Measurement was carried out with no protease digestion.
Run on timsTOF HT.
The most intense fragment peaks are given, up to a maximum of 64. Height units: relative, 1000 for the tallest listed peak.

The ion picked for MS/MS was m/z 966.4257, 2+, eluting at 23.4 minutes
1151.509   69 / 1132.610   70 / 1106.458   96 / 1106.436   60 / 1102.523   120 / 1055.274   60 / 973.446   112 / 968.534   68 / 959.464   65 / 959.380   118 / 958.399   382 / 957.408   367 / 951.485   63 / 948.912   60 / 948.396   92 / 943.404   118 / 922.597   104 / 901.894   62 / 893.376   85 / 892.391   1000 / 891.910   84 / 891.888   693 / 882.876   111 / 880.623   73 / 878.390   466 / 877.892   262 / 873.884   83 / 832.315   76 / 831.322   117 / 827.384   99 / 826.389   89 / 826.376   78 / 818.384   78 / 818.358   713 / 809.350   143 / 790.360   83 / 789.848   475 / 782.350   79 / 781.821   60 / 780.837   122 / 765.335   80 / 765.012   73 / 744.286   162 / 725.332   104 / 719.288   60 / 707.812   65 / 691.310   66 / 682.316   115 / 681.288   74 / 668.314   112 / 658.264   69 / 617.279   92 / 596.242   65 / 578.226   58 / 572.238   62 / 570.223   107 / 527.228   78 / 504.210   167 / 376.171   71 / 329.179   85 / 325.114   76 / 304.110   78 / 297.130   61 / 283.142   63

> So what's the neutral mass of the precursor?
The calculation (m/z − 1.00728) × 2 returns 1930.837 Da.

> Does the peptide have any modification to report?
Yes. Reportable: cyclisation to pyroglutamate on the N-terminus.

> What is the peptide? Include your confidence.
(pyro)-QYGATKGHFQSSSSEGFM
Match probability: 0.90

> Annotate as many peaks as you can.
y2 +FM at 297.130 | y5 +SEG at 570.223 | y7 +SS at 744.286 | y8 +S at 831.322 | y9 +Q at 959.380 | y10 +F at 1106.436 | y14^2+ at 765.335 | b5 at 504.210 | b8 +KGH at 826.389 | b9 +F at 973.446 | b14^2+ at 725.332 | b15^2+ +E at 789.848 | b16^2+ +G at 818.358 | b17^2+ +F at 891.888 | y17-H2O^2+ at 901.894 | b8-NH3 at 809.350 | b15-H2O^2+ at 780.837 | b17-H2O^2+ at 882.876 | parent-H2O^2+ at 957.408 | b17^2+ M+1 at 892.391